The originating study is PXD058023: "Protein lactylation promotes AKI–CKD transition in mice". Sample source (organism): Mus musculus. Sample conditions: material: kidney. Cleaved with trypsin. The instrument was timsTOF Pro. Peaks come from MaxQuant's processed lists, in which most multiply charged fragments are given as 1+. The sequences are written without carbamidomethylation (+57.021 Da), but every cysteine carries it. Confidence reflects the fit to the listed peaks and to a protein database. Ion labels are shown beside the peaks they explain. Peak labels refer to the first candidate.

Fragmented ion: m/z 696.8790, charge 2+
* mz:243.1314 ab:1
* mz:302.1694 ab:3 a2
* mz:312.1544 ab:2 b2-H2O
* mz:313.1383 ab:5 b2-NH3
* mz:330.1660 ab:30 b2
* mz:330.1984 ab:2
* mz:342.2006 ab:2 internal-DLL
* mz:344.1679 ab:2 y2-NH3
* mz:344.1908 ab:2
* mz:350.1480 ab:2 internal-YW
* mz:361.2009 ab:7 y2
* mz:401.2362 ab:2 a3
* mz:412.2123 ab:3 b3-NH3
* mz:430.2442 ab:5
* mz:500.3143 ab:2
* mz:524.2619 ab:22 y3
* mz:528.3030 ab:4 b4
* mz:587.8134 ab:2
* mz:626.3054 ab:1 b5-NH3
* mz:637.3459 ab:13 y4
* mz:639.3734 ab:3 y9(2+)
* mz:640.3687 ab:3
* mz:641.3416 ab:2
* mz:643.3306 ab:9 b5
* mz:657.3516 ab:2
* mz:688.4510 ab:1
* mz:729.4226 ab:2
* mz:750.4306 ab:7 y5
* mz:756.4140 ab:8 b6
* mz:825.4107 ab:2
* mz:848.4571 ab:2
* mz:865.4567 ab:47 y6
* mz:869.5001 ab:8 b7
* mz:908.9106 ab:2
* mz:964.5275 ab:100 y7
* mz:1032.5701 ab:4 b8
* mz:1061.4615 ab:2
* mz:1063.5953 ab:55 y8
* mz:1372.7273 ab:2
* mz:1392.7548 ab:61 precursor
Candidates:
1. DK[hydroxyisobutyryl]VVDLLYWR, highly likely, 90%
Mods: hydroxyisobutyrylation on K2 | Chemical formula: C66H101N15O18 | Monoisotopic mass: 1391.7449 Da | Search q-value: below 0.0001 | Source protein: Isoform C of Reticulon-4 (Rtn4, Q99P72-1) | Position in protein: 10-19 | Measured neutral mass: 1391.743 Da | Residues whose order the peaks leave open: W9-R10